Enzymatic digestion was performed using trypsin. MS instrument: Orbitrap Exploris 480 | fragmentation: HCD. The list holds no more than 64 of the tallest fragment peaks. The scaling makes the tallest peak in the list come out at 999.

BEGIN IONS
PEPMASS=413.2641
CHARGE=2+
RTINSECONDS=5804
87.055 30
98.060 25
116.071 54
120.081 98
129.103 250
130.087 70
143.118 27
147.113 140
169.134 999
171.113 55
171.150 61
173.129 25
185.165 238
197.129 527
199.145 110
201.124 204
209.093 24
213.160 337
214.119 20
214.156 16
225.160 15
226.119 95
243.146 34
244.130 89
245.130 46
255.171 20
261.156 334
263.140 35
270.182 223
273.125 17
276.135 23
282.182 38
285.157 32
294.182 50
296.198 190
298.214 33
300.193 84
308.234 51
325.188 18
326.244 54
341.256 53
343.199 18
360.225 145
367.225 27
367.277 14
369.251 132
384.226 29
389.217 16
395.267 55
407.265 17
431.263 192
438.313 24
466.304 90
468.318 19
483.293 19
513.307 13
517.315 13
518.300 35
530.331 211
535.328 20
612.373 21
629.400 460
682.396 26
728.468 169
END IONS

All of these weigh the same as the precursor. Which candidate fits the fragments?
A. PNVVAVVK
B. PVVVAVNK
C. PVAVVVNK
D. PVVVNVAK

(B)

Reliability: confident
Assigned peaks:
87.06 → imm. N
129.10 → y_1-H2O+
130.09 → y_1-NH3+
143.12 → int. VA-CO
147.11 → y_1+
169.13 → a_2+
171.11 → int. VA
171.15 → int. VV-CO
197.13 → b_2+
199.15 → int. VV
214.12 → int. VN
243.15 → y_2-H2O+
244.13 → y_2-NH3+
261.16 → y_2+
270.18 → int. VVA
285.16 → int. AVN
296.20 → b_3+
298.21 → int. VVV
343.20 → y_3-NH3+
360.23 → y_3+
369.25 → int. VVVA
384.23 → int. VAVN
395.27 → b_4+
431.26 → y_4+
466.30 → b_5+
513.31 → y_5-NH3+
530.33 → y_5+
612.37 → y_6-NH3+
629.40 → y_6+
728.47 → y_7+